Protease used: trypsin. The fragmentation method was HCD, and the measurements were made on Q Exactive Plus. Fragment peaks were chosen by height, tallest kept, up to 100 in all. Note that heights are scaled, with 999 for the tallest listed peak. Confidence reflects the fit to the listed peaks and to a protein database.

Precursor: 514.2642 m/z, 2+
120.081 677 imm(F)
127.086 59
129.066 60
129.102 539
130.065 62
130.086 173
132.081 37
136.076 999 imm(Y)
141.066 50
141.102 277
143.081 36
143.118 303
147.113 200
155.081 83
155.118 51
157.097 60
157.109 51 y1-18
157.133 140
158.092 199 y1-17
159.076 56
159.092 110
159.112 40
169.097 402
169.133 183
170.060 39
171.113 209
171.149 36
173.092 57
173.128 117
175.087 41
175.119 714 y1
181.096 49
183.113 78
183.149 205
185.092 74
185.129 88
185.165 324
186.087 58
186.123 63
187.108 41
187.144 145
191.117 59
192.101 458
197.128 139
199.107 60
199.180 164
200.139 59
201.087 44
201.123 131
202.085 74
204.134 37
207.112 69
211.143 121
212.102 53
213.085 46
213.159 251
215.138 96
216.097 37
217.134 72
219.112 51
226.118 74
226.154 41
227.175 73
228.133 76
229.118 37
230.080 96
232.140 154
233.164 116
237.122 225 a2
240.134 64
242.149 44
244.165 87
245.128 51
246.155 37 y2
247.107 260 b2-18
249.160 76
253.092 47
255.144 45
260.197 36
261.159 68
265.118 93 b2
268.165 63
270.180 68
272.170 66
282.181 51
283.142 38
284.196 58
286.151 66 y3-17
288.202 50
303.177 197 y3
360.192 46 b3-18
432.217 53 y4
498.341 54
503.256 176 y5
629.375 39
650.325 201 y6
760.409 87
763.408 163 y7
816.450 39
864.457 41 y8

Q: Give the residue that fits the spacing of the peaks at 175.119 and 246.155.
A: With a residue mass of 71.037, alanine (A) matches the gap of 71.036.

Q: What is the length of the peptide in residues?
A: Length: 9 residues.

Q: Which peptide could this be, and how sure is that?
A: YTLFAEGAR (confidence 0.99)

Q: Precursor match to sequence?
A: Expected m/z 514.2640; deviation +0.4 ppm.